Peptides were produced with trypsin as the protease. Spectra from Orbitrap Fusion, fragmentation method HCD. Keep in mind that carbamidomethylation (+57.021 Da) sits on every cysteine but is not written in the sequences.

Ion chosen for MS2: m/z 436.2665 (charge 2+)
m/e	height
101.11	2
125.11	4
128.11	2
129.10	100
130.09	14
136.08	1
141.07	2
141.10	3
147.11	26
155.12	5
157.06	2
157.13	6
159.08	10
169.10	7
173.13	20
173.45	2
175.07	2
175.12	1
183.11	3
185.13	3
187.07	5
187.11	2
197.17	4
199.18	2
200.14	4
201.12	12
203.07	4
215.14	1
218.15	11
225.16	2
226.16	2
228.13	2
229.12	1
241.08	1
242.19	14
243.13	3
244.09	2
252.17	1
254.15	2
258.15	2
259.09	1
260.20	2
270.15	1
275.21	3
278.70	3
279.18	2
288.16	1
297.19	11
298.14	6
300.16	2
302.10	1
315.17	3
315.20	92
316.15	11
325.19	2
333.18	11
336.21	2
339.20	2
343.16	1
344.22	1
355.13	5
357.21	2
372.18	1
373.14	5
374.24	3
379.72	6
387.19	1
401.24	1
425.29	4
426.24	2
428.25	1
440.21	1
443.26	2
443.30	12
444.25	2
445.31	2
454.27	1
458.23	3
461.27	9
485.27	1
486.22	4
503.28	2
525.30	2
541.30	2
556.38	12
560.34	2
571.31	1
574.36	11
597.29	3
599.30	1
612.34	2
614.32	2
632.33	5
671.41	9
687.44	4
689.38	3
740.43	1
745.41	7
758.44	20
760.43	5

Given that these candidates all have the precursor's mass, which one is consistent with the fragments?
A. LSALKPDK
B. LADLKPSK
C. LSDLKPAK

C fits best. Matched b and y ions: 6 for A, 5 for B and 12 for C.

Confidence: secure
Peak identities: 129.10: y1-H2O, 315.20: y3, 147.11: y1, 758.44: y7, 173.13: a2, 130.09: y1-NH3, 242.19: LK internal, 556.38: y5, 443.30: y4, 201.12: b2, 218.15: y2, 316.15: b3, 297.19: y3-H2O, 671.41: y6, 169.10: PA internal, 298.14: b3-H2O, 379.72: y7++, 425.29: y4-H2O, 200.14: y2-H2O, 203.07: SD internal, 278.70: y5++, 183.11: b2-H2O, 141.10: PA-CO internal, 444.25: SDLK internal, 175.07: SD-CO internal, 336.21: y6++, 357.21: DLK internal, 101.11: imm(K), 226.16: KP internal, 454.27: DLKP internal, 740.43: y7-H2O, 288.16: a3, 229.12: DL internal